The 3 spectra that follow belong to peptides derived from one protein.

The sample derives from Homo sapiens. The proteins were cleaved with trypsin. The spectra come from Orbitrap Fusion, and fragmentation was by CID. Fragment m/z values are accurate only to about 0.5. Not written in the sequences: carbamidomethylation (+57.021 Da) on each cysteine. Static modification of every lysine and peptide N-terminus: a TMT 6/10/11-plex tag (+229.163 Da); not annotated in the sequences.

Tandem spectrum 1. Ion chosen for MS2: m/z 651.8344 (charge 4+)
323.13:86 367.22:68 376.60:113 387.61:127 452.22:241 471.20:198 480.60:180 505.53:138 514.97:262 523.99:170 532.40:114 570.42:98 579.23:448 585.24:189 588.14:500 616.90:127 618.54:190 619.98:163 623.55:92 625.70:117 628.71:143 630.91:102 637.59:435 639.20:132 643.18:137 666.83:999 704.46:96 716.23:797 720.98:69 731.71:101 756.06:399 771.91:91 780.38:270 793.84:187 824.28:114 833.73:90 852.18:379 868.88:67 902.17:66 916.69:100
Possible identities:
  HYNEEGSQVYNDAHILEK | 99%
What each peak is:
m/z 505.53: y2
m/z 618.54: y3
m/z 731.71: y4
m/z 666.83: y9^2
m/z 716.23: y10^2
m/z 780.38: y11^2
m/z 852.18: y13^2
m/z 916.69: y14^2
m/z 367.22: b1
m/z 902.17: b5
m/z 523.99: b7^2
m/z 588.14: b8^2
m/z 637.59: b9^2
m/z 833.73: b12^2
m/z 868.88: b13^2

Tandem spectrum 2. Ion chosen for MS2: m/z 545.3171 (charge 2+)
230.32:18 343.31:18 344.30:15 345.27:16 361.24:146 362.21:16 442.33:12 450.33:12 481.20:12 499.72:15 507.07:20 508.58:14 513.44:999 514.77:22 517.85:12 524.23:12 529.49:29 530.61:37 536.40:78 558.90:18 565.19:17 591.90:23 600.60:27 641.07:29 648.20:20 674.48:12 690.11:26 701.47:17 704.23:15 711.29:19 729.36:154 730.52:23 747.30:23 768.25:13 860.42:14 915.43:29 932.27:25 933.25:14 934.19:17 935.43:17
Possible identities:
  LVGTEWR | 99%
What each peak is:
m/z 361.24: y2
m/z 648.20: y5
m/z 747.30: y6
m/z 729.36: b5
m/z 915.43: b6
m/z 536.40: parent-H2O^2
m/z 362.21: y2 isotope
m/z 730.52: b5 isotope

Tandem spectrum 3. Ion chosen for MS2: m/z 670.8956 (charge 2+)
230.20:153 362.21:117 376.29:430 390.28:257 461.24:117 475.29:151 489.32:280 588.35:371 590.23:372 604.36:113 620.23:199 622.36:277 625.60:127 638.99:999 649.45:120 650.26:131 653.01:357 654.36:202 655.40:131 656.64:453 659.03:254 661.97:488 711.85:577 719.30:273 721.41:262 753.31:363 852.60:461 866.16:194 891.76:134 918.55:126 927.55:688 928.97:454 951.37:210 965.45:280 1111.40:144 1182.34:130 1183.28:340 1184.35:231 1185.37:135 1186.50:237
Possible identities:
  CVVMFVK | 99%
What each peak is:
m/z 376.29: y1
m/z 475.29: y2
m/z 622.36: y3
m/z 753.31: y4
m/z 852.60: y5
m/z 951.37: y6
m/z 390.28: b1
m/z 489.32: b2
m/z 588.35: b3
m/z 719.30: b4
m/z 965.45: b6
m/z 604.36: y3-H2O
m/z 362.21: a1
m/z 461.24: a2
m/z 661.97: parent-H2O^2

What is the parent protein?
Protein polybromo-1 (PBRM1, Q86U86).